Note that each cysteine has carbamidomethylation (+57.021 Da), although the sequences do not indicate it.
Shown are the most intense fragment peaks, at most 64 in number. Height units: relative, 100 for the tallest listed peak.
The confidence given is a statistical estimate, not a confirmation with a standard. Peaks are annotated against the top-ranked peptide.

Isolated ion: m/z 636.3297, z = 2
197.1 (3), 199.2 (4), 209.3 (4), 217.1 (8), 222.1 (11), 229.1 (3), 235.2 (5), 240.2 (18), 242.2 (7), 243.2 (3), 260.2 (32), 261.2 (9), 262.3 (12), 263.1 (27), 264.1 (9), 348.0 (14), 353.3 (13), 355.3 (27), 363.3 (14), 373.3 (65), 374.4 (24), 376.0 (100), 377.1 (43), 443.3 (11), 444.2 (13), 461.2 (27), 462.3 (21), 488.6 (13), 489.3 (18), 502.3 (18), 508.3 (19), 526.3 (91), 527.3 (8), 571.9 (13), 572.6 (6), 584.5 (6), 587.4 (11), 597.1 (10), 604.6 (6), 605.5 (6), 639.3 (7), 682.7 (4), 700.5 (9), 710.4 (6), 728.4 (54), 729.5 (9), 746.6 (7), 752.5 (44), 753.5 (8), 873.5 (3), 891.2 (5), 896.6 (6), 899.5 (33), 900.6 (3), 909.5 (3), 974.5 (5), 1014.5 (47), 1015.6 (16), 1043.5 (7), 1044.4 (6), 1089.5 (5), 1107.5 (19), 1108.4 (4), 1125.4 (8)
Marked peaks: [(262.3, "y2"), (363.3, "y3"), (526.3, "y4"), (639.3, "y5"), (752.5, "y6"), (899.5, "y7"), (1014.5, "y8"), (571.9, "y9++"), (373.3, "b3"), (746.6, "b6"), (909.5, "b7"), (240.2, "b2-H2O"), (355.3, "b3-H2O"), (502.3, "b4-H2O"), (728.4, "b6-H2O"), (1107.5, "b9-H2O"), (527.3, "y4 isotope"), (753.5, "y6 isotope"), (900.6, "y7 isotope"), (1015.6, "y8 isotope"), (1108.4, "b9-H2O isotope")]
First choice: EKDFLIYTDK (prob. 99%)
Mass error: +0.3 ppm; Matched intensity: 48%; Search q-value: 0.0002; From protein: Putative sensory transducer protein YvaQ (yvaQ, O32239); Position in protein: 66-75; Neutral mass: 1270.645 Da

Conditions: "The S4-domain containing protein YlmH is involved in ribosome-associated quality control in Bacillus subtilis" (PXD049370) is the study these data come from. Origin (species): Bacillus subtilis subsp. subtilis str. 168. Conditions of this sample: strain: 168; material: cells; medium: LB; extract: anti-FLAG affinity pull-down, in-gel tryptic digest. Protease used: trypsin. Spectra were acquired on Q Exactive Plus. Fragment m/z values are accurate only to about 0.5.